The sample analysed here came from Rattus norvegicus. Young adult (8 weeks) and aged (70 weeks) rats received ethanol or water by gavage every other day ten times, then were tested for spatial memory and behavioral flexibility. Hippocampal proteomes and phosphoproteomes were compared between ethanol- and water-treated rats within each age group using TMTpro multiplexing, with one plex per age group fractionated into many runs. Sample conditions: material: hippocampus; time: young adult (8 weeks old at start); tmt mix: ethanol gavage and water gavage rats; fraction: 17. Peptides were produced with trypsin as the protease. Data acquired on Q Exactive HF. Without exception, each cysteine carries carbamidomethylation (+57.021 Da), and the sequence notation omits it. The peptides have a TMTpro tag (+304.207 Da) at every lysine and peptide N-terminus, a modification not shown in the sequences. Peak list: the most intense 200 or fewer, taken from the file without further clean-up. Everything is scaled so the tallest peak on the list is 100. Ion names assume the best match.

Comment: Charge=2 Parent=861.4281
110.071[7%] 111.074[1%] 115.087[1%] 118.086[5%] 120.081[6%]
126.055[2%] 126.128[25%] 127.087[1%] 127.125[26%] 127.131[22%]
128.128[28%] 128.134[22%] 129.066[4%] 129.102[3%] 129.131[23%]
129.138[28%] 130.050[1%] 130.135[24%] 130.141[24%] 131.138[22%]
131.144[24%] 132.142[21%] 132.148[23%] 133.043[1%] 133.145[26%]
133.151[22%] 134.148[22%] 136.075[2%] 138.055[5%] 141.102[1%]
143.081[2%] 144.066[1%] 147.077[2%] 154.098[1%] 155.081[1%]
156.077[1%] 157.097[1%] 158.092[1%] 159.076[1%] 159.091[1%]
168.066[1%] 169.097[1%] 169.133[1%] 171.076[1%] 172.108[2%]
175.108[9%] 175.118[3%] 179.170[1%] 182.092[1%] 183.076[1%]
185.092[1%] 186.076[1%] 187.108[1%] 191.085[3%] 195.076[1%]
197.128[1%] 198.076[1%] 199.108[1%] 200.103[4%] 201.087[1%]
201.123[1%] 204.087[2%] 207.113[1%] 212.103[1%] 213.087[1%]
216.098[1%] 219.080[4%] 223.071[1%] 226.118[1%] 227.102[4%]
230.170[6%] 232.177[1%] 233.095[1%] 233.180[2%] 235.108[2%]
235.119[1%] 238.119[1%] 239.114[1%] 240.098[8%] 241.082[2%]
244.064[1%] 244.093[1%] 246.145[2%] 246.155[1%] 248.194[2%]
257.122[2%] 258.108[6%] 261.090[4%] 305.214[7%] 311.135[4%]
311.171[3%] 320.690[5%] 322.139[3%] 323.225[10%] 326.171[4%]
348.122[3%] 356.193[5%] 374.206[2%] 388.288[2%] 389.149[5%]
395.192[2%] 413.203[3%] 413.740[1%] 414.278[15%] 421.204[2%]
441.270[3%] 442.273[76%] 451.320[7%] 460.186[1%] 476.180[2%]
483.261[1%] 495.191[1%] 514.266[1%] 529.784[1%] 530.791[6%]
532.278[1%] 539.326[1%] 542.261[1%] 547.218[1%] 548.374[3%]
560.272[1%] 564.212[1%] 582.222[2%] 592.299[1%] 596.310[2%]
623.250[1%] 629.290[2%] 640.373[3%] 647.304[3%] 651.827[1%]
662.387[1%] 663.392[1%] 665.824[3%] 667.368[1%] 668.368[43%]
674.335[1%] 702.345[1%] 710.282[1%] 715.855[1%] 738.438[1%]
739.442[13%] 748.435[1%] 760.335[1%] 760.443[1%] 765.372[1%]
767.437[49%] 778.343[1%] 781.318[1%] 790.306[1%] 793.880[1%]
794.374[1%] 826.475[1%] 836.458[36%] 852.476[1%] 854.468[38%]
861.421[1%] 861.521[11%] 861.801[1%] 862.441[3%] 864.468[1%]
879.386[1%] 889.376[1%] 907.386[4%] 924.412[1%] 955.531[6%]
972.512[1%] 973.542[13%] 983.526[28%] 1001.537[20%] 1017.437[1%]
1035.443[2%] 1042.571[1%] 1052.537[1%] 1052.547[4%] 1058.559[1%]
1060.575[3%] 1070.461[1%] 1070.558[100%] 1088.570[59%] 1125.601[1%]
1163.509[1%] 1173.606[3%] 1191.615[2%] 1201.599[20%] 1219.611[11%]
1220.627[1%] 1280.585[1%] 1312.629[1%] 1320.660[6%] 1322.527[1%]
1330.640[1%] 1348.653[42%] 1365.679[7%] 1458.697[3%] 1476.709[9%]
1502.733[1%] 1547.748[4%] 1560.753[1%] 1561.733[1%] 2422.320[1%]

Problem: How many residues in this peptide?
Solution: A total of 13 residues.

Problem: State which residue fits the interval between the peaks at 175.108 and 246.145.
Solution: The gap comes to 71.037. The residue that fits is alanine (A), residue mass 71.037.

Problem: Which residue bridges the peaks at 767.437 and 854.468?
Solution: That is a gap of 87.031, so it matches serine (S) (residue mass 87.032).

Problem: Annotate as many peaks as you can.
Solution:
mz,ion
110.07,imm(H)
111.07,imm(H) isotope
118.09,y1
120.08,imm(F)
126.13,reporter
127.13,reporter
127.13,reporter
128.13,reporter
128.13,reporter
129.07,internal AG
129.13,reporter
129.14,reporter
130.14,reporter
130.14,reporter
131.14,reporter
131.14,reporter
132.14,reporter
132.15,reporter
133.15,reporter
133.15,reporter
134.15,reporter
157.10,y2-H2O
169.10,internal VS-H2O
172.11,internal QA-CO
175.11,y2
187.11,internal VS
191.09,internal SM-CO
199.11,internal PE-CO
200.10,internal QA
207.11,internal SF-CO
219.08,internal SM
227.10,internal PE
233.10,internal ME-CO
235.11,internal SF
240.10,internal EQ-H2O
246.15,y3
257.12,internal QAG
258.11,internal EQ
261.09,internal ME
305.21,intact tag
322.14,internal SFS
326.17,internal PEV
348.12,internal SME
356.19,y4-H2O
374.21,y4
389.15,internal MEQ
413.20,internal PEVS
414.28,a1
421.20,internal VSFS
442.27,b1
460.19,internal MEQA
476.18,internal SMEQ
495.19,internal FSME
539.33,b2
560.27,internal PEVSF
640.37,a3
647.30,internal PEVSFS
665.82,b9-H2O++
668.37,b3
739.44,a4
765.37,b11-H2O++
767.44,b4
793.88,b12-H2O++
794.37,b12-NH3++
826.48,a5
836.46,b5-H2O
854.47,b5
973.54,a6
983.53,b6-H2O
1001.54,b6
1060.58,a7
1070.56,b7-H2O
1088.57,b7
1191.62,a8
1201.60,b8-H2O
1219.61,b8
1280.59,y12
1320.66,a9
1330.64,b9-H2O
1348.65,b9
1458.70,b10-H2O
1476.71,b10
1547.75,b11

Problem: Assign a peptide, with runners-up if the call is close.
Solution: HPEVSFSMEQAGV (prob. 0.99)

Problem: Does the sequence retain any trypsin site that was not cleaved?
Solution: There are none.

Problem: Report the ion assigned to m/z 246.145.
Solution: At m/z 246.145 the ion is y3, which denotes the last 3 residues (AGV), charge 1+.

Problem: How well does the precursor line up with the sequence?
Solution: Error in ppm: +0.1 (calculated m/z 861.4280).